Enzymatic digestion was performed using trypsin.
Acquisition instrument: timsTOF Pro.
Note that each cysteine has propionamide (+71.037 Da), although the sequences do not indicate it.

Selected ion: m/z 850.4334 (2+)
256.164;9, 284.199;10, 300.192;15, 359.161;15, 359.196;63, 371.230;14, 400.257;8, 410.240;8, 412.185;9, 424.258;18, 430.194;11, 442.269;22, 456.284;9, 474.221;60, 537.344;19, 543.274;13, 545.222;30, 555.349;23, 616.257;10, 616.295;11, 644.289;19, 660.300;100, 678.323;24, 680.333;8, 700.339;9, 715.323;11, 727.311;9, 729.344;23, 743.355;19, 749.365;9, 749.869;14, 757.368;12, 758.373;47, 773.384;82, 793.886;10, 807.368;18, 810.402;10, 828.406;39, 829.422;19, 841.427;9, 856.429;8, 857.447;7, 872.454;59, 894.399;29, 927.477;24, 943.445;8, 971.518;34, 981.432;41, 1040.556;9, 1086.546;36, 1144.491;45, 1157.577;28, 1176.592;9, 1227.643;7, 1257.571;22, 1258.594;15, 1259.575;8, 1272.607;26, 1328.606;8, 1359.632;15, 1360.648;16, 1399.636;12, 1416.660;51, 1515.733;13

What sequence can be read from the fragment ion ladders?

A neutral mass of 1698.852 Da follows from the precursor at m/z 850.4334 with charge 2+.

y ions in order from the C-terminus, measured from water plus a proton (19.018):
y? 359.196: +340.178 = a gap, left open
y? 474.221: +115.025 = D
y? 660.300: +186.079 = W
y? 773.384: +113.084 = L/I
y? 872.454: +99.070 = V
y? 971.518: +99.064 = V
y? 1086.546: +115.028 = D
y? 1157.577: +71.031 = A
y? 1272.607: +115.030 = D
y? 1359.632: +87.025 = S
y? 1416.660: +57.028 = G
y? 1515.733: +99.073 = V
From the last y ion to the whole peptide (MH+): 184.13 = maybe A + L/I; order not shown

b-ion ladder, read starting at the N-terminus, from a single proton (1.007):
b? 284.199: +283.192 = a gap, left open
b? 543.274: +259.075 = a gap, left open
b? 729.344: +186.070 = maybe W, or A + D, or E + G; order not shown
b? 828.406: +99.062 = V
b? 927.477: +99.071 = V
b? 1040.556: +113.079 = L/I

That gives <gap 184.13>VGSDADVVLWD<gap 340.178>; these steps do not settle the rest. Read L as L or I.

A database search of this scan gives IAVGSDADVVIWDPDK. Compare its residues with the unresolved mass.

IA weighs 184.121, for the gap of 184.13.
PDK weighs 340.175, for the gap of 340.178.
Its calculated mass is 1698.846 Da, and the precursor gives 1698.852.

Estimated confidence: high
Assignments:
mz,ion
284.199,b3
359.196,y3
410.240,b5-18
474.221,y4
543.274,b6
660.300,y5
680.333,y12^2
729.344,b8
749.365,y14-18^2
749.869,y14-17^2
758.373,y14^2
773.384,y6
793.886,y15^2
810.402,b9-18
828.406,b9
841.427,parent-18^2
872.454,y7
927.477,b10
971.518,y8
1040.556,b11
1086.546,y9
1157.577,y10
1272.607,y11
1359.632,y12
1399.636,y13-17
1416.660,y13
1515.733,y14
Further peaks fit a co-eluting peptide: SVLAALYSSEGSVMER, charge 2, m/z 849.92; its peaks: b3 300.192, b4 371.230, b5 442.269, b6 555.349, y6 678.323, y7 807.368, y8 894.399, y9 981.432, y10 1144.491, y11 1257.571, y12 1328.606